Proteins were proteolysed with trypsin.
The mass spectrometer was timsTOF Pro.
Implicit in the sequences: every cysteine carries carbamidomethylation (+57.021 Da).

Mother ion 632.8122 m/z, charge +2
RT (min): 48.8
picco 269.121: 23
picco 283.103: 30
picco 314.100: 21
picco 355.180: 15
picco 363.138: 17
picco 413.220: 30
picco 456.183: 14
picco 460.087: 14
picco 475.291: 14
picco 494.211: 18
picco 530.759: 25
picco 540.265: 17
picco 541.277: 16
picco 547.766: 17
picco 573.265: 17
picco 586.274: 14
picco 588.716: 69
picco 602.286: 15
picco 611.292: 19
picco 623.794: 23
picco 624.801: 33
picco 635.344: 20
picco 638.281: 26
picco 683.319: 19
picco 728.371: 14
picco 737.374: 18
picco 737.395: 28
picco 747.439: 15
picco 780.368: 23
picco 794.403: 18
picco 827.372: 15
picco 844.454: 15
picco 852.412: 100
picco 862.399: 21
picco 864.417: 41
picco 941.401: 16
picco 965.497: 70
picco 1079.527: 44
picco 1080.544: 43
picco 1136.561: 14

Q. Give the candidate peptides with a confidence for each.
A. NANIDFDTLNK
Reliability: 99%

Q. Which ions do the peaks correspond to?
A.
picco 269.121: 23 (none)
picco 283.103: 30 (b3-NH3)
picco 314.100: 21 (none)
picco 355.180: 15 (none)
picco 363.138: 17 (none)
picco 413.220: 30 (b4)
picco 456.183: 14 (none)
picco 460.087: 14 (none)
picco 475.291: 14 (y4)
picco 494.211: 18 (none)
picco 530.759: 25 (none)
picco 540.265: 17 (y9++)
picco 541.277: 16 (none)
picco 547.766: 17 (none)
picco 573.265: 17 (none)
picco 586.274: 14 (none)
picco 588.716: 69 (none)
picco 602.286: 15 (none)
picco 611.292: 19 (none)
picco 623.794: 23 (none)
picco 624.801: 33 (none)
picco 635.344: 20 (none)
picco 638.281: 26 (none)
picco 683.319: 19 (none)
picco 728.371: 14 (none)
picco 737.374: 18 (y6)
picco 737.395: 28 (none)
picco 747.439: 15 (none)
picco 780.368: 23 (none)
picco 794.403: 18 (none)
picco 827.372: 15 (none)
picco 844.454: 15 (none)
picco 852.412: 100 (y7)
picco 862.399: 21 (none)
picco 864.417: 41 (none)
picco 941.401: 16 (none)
picco 965.497: 70 (y8)
picco 1079.527: 44 (y9)
picco 1080.544: 43 (none)
picco 1136.561: 14 (none)

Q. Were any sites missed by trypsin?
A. Missed cleavages: none.